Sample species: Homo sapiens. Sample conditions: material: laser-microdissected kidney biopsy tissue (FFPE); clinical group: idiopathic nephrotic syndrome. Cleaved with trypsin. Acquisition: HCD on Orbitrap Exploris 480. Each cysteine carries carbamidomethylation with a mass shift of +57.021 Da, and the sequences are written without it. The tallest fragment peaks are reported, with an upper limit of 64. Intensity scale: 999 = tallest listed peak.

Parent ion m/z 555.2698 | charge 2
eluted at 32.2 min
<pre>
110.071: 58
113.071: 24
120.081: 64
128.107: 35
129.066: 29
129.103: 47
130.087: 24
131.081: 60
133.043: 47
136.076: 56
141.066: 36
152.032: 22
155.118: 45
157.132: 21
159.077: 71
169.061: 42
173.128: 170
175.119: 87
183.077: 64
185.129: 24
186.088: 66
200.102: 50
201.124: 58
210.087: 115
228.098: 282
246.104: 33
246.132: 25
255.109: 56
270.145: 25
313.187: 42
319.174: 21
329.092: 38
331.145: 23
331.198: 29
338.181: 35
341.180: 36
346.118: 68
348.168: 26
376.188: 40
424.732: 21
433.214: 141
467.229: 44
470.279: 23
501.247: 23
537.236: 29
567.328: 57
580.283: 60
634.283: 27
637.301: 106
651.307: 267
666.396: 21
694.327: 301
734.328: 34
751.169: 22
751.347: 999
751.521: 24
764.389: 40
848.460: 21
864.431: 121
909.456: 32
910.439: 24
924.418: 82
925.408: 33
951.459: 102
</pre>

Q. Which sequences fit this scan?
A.
1. ASSLGGGFGGGSR (prob. 99%)

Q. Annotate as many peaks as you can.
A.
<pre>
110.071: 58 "unknown"
113.071: 24 "unknown"
120.081: 64 "imm(F)"
128.107: 35 "unknown"
129.066: 29 "unknown"
129.103: 47 "unknown"
130.087: 24 "unknown"
131.081: 60 "a2"
133.043: 47 "unknown"
136.076: 56 "unknown"
141.066: 36 "b2-H2O"
152.032: 22 "unknown"
155.118: 45 "unknown"
157.132: 21 "unknown"
159.077: 71 "b2"
169.061: 42 "unknown"
173.128: 170 "internal SL-CO"
175.119: 87 "y1"
183.077: 64 "unknown"
185.129: 24 "unknown"
186.088: 66 "unknown"
200.102: 50 "unknown"
201.124: 58 "internal SL"
210.087: 115 "unknown"
228.098: 282 "b3-H2O"
246.104: 33 "b3"
246.132: 25 "unknown"
255.109: 56 "unknown"
270.145: 25 "unknown"
313.187: 42 "unknown"
319.174: 21 "y3"
329.092: 38 "unknown"
331.145: 23 "unknown"
331.198: 29 "unknown"
338.181: 35 "unknown"
341.180: 36 "b4-H2O"
346.118: 68 "unknown"
348.168: 26 "unknown"
376.188: 40 "y4"
424.732: 21 "unknown"
433.214: 141 "y5"
467.229: 44 "y11-H2O(2+)"
470.279: 23 "unknown"
501.247: 23 "unknown"
537.236: 29 "unknown"
567.328: 57 "unknown"
580.283: 60 "y6"
634.283: 27 "unknown"
637.301: 106 "y7"
651.307: 267 "unknown"
666.396: 21 "unknown"
694.327: 301 "y8"
734.328: 34 "y9-NH3"
751.169: 22 "unknown"
751.347: 999 "y9"
751.521: 24 "unknown"
764.389: 40 "unknown"
848.460: 21 "unknown"
864.431: 121 "y10"
909.456: 32 "unknown"
910.439: 24 "unknown"
924.418: 82 "unknown"
925.408: 33 "unknown"
951.459: 102 "y11"
</pre>

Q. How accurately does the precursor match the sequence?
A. Error -1.0 ppm vs. calculated m/z 555.2703.

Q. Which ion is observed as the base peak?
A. The signal at m/z 751.347 corresponds to y9, namely the last 9 residues (GGGFGGGSR), charge 1+.

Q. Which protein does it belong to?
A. Keratin, type I cytoskeletal 9 (KRT9, P35527), residues 83 to 95.